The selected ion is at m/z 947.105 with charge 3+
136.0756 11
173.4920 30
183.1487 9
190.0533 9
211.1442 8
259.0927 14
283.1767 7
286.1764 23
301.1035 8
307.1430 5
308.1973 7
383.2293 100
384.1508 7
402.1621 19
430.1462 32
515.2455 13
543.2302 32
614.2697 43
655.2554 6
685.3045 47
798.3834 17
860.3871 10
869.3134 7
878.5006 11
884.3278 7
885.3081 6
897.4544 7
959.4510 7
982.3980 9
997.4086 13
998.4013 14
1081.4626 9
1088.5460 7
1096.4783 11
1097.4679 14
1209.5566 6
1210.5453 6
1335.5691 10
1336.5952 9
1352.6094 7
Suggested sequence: SGDAAIVDMVPGKPMC[Carbamidomethyl]VESFSDYPPLG
Chance of being right: 0.90
PTMs: carbamidomethylation on C16; Monoisotopic mass: 2838.2914 Da; Intensity explained: 33%; Protein match: Elongation factor 1-alpha 1 (Eef1a1, P10126); Protein positions: 396-422; Protein's organism: Mus musculus; Observed mass: 2838.293 Da; Termini: one end was not made by the enzyme
Fragment ions: 136.0756 -> immonium Y, 283.1767 -> internal PGK, 286.1764 -> y3, 308.1973 -> internal PPL, 383.2293 -> y4, 384.1508 -> b5-18, 402.1621 -> b5, 515.2455 -> b6, 860.3871 -> b9, 959.4510 -> b10

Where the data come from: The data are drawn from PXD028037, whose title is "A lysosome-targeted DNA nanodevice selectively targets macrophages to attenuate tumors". Taxonomy: Mus musculus. Proteins were digested with trypsin. Which instrument and fragmentation? Orbitrap Fusion Lumos and HCD.